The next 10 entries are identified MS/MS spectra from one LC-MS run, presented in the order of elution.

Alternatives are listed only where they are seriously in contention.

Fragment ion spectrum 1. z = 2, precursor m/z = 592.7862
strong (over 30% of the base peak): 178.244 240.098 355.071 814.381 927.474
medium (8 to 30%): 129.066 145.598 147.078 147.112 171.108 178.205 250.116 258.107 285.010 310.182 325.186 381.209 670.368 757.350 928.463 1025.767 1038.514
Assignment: EQIGSSAMAYK
Estimated confidence: 99%
Peak labels:
m/z 147.112: y1
m/z 381.209: y3
m/z 757.350: y7
m/z 814.381: y8
m/z 927.474: y9
m/z 258.107: b2
m/z 240.098: b2-H2O

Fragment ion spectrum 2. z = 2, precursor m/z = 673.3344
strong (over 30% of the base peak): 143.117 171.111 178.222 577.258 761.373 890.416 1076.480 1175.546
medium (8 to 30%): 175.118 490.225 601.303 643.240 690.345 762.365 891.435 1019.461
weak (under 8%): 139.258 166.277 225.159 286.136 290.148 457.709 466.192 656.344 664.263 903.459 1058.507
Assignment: AVVGEEALSAEDR
Estimated confidence: 99%
Peak labels:
m/z 175.118: y1
m/z 290.148: y2
m/z 490.225: y4
m/z 577.258: y5
m/z 690.345: y6
m/z 761.373: y7
m/z 890.416: y8
m/z 1019.461: y9
m/z 1076.480: y10
m/z 1175.546: y11
m/z 171.111: b2
m/z 143.117: a2
m/z 286.136: int VGE

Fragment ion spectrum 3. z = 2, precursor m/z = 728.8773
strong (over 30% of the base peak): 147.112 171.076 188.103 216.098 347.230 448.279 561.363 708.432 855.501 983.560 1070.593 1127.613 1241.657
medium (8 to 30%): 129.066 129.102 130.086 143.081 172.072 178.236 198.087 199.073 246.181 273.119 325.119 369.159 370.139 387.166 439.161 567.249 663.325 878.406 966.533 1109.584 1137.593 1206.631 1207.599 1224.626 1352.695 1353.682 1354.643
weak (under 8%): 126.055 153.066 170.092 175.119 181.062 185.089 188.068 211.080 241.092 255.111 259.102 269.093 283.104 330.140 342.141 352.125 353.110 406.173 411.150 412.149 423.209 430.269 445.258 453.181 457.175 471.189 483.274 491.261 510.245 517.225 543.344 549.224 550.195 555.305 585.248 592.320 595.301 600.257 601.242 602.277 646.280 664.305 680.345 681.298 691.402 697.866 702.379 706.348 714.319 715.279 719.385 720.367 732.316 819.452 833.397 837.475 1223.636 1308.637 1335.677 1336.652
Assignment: NTNGSQFFLTTVK
Estimated confidence: 99%
Peak labels:
m/z 147.112: y1
m/z 246.181: y2
m/z 347.230: y3
m/z 448.279: y4
m/z 561.363: y5
m/z 708.432: y6
m/z 855.501: y7
m/z 983.560: y8
m/z 1070.593: y9
m/z 1127.613: y10
m/z 1241.657: y11
m/z 216.098: b2
m/z 330.140: b3
m/z 387.166: b4
m/z 129.102: y1-H2O
m/z 130.086: y1-NH3
m/z 430.269: y4-H2O
m/z 691.402: y6-NH3
m/z 966.533: y8-NH3
m/z 483.274: y8-H2O++
m/z 555.305: y10-H2O++
m/z 1223.636: y11-H2O
m/z 1224.626: y11-NH3
m/z 198.087: b2-H2O
m/z 199.073: b2-NH3
m/z 370.139: b4-NH3
m/z 457.175: b5-NH3
m/z 188.103: a2
m/z 720.367: prec-NH3++
m/z 172.072: int NG
m/z 241.092: int NGS-H2O
m/z 255.111: int TNG-H2O
m/z 259.102: int NGS
m/z 273.119: int TNG

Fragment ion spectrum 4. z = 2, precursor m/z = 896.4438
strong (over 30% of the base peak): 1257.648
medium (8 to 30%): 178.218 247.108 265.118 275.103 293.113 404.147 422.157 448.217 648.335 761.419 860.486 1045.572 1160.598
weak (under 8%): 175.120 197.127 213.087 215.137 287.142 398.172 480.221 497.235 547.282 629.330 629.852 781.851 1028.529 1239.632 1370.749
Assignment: EYELPDGQVITVGSER
Estimated confidence: 99%
Peak labels:
m/z 175.120: y1
m/z 448.217: y4
m/z 547.282: y5
m/z 648.335: y6
m/z 761.419: y7
m/z 860.486: y8
m/z 1045.572: y10
m/z 1160.598: y11
m/z 1257.648: y12
m/z 629.330: y12++
m/z 1370.749: y13
m/z 293.113: b2
m/z 422.157: b3
m/z 287.142: y2-NH3
m/z 1028.529: y10-NH3
m/z 1239.632: y12-H2O
m/z 275.103: b2-H2O
m/z 404.147: b3-H2O
m/z 265.118: a2
m/z 213.087: int PD
m/z 398.172: int PDGQ
m/z 497.235: int PDGQV

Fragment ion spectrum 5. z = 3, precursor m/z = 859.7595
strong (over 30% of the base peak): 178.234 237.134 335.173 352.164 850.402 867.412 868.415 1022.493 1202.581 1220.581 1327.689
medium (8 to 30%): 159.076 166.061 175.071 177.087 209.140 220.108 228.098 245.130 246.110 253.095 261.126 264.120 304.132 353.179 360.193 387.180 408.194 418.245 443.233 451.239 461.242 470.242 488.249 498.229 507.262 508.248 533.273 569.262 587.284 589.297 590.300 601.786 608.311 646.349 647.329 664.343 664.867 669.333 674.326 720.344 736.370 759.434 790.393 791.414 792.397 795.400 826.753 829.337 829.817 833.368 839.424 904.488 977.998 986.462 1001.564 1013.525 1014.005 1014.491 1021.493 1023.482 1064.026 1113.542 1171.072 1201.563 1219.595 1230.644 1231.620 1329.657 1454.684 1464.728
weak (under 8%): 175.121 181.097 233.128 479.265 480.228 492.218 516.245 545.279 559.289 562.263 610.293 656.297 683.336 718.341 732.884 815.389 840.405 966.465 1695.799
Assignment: VHDVTAFLDDHPGGDEILLDATAR
Estimated confidence: 99%
Peak labels:
m/z 175.121: y1
m/z 418.245: y4
m/z 533.273: y5
m/z 646.349: y6
m/z 759.434: y7
m/z 1001.564: y9
m/z 1230.644: y12
m/z 1327.689: y13
m/z 664.343: y13++
m/z 1464.728: y14
m/z 732.884: y14++
m/z 790.393: y15++
m/z 977.998: y18++
m/z 1064.026: y20++
m/z 1171.072: y22++
m/z 237.134: b2
m/z 352.164: b3
m/z 451.239: b4
m/z 1113.542: b10
m/z 674.326: b12++
m/z 966.465: b18++
m/z 516.245: y5-NH3
m/z 1014.005: b19-H2O++
m/z 209.140: a2
m/z 569.262: int PGGDEI

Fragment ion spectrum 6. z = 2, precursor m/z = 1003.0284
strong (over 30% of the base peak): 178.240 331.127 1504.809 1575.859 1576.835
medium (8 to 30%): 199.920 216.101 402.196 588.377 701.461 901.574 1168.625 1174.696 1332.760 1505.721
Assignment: TNDVAGDGTTTATVLASAIVK
Estimated confidence: 90%
Peak labels:
m/z 588.377: y6
m/z 701.461: y7
m/z 901.574: y9
m/z 1174.696: y12
m/z 1332.760: y14
m/z 1504.809: y16
m/z 1575.859: y17
m/z 216.101: b2
m/z 331.127: b3

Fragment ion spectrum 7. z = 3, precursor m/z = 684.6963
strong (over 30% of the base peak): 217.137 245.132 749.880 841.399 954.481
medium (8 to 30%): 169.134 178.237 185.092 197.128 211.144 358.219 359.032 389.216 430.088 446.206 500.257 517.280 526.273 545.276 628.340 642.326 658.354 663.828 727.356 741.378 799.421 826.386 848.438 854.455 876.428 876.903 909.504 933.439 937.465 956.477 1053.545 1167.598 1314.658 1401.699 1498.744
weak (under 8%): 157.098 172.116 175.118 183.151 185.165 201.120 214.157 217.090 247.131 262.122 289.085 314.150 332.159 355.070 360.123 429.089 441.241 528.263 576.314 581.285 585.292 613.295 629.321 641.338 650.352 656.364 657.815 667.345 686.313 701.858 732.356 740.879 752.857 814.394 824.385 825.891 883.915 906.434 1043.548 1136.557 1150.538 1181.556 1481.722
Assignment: MLLPVPSFNVINGGSHAGNK
Estimated confidence: 99%
Peak labels:
m/z 389.216: y4
m/z 526.273: y5
m/z 613.295: y6
m/z 727.356: y8
m/z 841.399: y9
m/z 954.481: y10
m/z 1053.545: y11
m/z 1167.598: y12
m/z 1314.658: y13
m/z 1401.699: y14
m/z 1498.744: y15
m/z 749.880: y15++
m/z 799.421: y16++
m/z 245.132: b2
m/z 358.219: b3
m/z 824.385: y9-NH3
m/z 937.465: y10-NH3
m/z 1481.722: y15-NH3
m/z 740.879: y15-H2O++
m/z 741.378: y15-NH3++
m/z 217.137: a2
m/z 157.098: int PS-CO
m/z 169.134: int PV-CO
m/z 183.151: int LP-CO
m/z 185.092: int PS
m/z 197.128: int PV
m/z 211.144: int LP
m/z 262.122: int FN
m/z 446.206: int PSFN
m/z 545.276: int PSFNV
m/z 642.326: int PVPSFN

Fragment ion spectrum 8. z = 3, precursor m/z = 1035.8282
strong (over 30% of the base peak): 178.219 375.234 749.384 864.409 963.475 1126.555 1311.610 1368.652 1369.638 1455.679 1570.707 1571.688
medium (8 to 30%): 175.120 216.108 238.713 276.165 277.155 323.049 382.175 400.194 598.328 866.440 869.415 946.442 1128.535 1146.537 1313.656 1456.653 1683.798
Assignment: AGSTTPVTTAQMYLLDSGGQYVDGTTDVTR
Estimated confidence: 90%
Peak labels:
m/z 175.120: y1
m/z 276.165: y2
m/z 375.234: y3
m/z 749.384: y7
m/z 864.409: y8
m/z 963.475: y9
m/z 1126.555: y10
m/z 1311.610: y12
m/z 1368.652: y13
m/z 1455.679: y14
m/z 1570.707: y15
m/z 1683.798: y16
m/z 1146.537: b12
m/z 946.442: y9-NH3
m/z 1128.535: b12-H2O
m/z 277.155: int YL

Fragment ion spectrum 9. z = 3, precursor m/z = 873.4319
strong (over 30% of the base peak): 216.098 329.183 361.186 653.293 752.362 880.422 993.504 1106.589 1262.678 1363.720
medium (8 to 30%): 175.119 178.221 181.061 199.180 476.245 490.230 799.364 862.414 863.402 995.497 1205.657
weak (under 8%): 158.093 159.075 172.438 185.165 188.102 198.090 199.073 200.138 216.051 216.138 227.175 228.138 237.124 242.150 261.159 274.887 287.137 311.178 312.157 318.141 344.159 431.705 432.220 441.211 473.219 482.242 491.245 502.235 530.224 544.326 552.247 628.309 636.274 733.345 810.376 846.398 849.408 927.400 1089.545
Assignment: SQIFSTYADNQTGVLIQVYEGER
Estimated confidence: 99%
Peak labels:
m/z 175.119: y1
m/z 361.186: y3
m/z 490.230: y4
m/z 653.293: y5
m/z 752.362: y6
m/z 880.422: y7
m/z 993.504: y8
m/z 1106.589: y9
m/z 1205.657: y10
m/z 1262.678: y11
m/z 1363.720: y12
m/z 216.098: b2
m/z 329.183: b3
m/z 476.245: b4
m/z 158.093: y1-NH3
m/z 287.137: y2-NH3
m/z 344.159: y3-NH3
m/z 636.274: y5-NH3
m/z 318.141: y5-H2O++
m/z 862.414: y7-H2O
m/z 863.402: y7-NH3
m/z 431.705: y7-H2O++
m/z 198.090: b2-H2O
m/z 199.073: b2-NH3
m/z 311.178: b3-H2O
m/z 312.157: b3-NH3
m/z 810.376: b7-NH3
m/z 188.102: a2
m/z 199.180: int LI-CO
m/z 227.175: int LI
m/z 242.150: int QI
m/z 261.159: int IF

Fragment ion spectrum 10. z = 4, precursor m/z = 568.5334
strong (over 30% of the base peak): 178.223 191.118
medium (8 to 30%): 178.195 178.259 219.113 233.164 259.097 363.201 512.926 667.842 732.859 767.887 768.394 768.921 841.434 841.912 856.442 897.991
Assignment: AFEELFAELDHLNEHLSTR
Estimated confidence: 90%
Peak labels:
m/z 363.201: y3
m/z 856.442: y7
m/z 667.842: y11++
m/z 767.887: y13++
m/z 841.434: y14++
m/z 219.113: b2
m/z 191.118: a2
m/z 768.394: y13++ isotope

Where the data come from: This sample is of Pyropia haitanensis origin. Experimental condition: material: thalli; treatment: desiccation to 5% relative water content. The digesting enzyme was trypsin. Instrument: Orbitrap Fusion Lumos (fragmentation by HCD).